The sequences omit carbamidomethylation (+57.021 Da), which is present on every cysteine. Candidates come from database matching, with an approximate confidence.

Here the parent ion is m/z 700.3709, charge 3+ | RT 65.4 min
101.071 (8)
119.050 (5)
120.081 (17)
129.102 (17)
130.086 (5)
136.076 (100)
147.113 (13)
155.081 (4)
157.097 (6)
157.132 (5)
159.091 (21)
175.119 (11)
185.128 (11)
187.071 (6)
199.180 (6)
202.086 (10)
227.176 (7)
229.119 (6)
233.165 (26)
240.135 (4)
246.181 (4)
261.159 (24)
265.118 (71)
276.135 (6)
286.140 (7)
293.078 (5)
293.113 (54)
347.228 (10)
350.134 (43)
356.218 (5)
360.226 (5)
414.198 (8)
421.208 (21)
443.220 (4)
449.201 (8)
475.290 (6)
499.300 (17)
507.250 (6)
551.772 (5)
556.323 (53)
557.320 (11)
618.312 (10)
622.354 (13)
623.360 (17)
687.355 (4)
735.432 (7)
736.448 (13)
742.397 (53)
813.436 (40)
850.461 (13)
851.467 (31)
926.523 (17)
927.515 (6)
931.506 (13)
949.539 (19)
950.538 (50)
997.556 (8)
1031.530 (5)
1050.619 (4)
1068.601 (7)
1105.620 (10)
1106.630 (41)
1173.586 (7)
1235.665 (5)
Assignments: {"175.12": "y1 +R", "499.30": "y4 +PIN", "556.32": "y5 +G", "742.40": "y6 +W", "813.44": "y7 +A", "926.52": "y8 +I", "997.56": "y9 +A", "1068.60": "y10 +A", "261.16": "b2 +FI", "360.23": "b3 +V", "618.31": "b5 +EE", "1173.59": "b11", "233.17": "a2", "286.14": "int(PST)", "414.20": "int(PSTQ)", "101.07": "immonium Q", "120.08": "immonium F", "159.09": "immonium W"}
Call: FIVEEPSTQAAIAWGPINR
Match probability: 99%
Calculated monoisotopic mass: 2098.0847 Da
Precursor error: +2.9 ppm
Explained intensity: 32%
Observed mass: 2098.091 Da
Order not fixed by the main ion series: F1-I2, P6-Q9, P16-N18
Apparently also in the isolation window: YEGVVDIFQTVK (2+, m/z 699.37): y1 147.11, y2 246.18, b2 293.11, y3 347.23, b3 350.13, b4 449.20, y4 475.29, y5 622.35, y7 850.46, y8 949.54, y10 1105.62

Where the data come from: The proteins underwent trypsin digestion.